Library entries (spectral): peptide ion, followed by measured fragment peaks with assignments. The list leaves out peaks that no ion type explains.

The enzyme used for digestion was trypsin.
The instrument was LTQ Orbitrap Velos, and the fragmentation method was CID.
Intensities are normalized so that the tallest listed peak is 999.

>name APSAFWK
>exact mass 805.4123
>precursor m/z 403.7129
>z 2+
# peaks
120.080: 14 (imm. F) / 129.102: 15 (y1-H2O) / 130.086: 13 (y1-NH3) / 141.102: 123 (a2) / 147.113: 21 (y1) /
169.097: 342 (b2) / 256.129: 29 (b3) / 310.663: 149 (y5-H2O²⁺) / 319.668: 108 (y5²⁺) / 327.166: 36 (b4) /
333.192: 28 (y2) / 359.191: 19 (y6-H2O²⁺) / 368.194: 999 (y6²⁺) / 394.707: 358 (precursor-H2O²⁺) / 480.259: 111 (y3) /
551.295: 46 (y4) / 620.318: 263 (y5-H2O) / 638.328: 567 (y5) / 660.320: 25 (b6) / 735.383: 47 (y6)
$$$$
ID confidence: high, 99%

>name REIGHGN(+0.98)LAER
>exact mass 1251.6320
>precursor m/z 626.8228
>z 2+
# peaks
286.151: 123 (b2) / 488.282: 999 (y4) / 539.766: 100 (b10²⁺) / 617.818: 207 (precursor-H2O²⁺) / 618.311: 208 (precursor-NH3²⁺) /
748.338: 82 (b7-NH3) / 765.362: 852 (b7) / 967.493: 99 (y9) / 1078.526: 203 (b10) / 1096.539: 69 (y10)
$$$$
ID confidence: high, 99%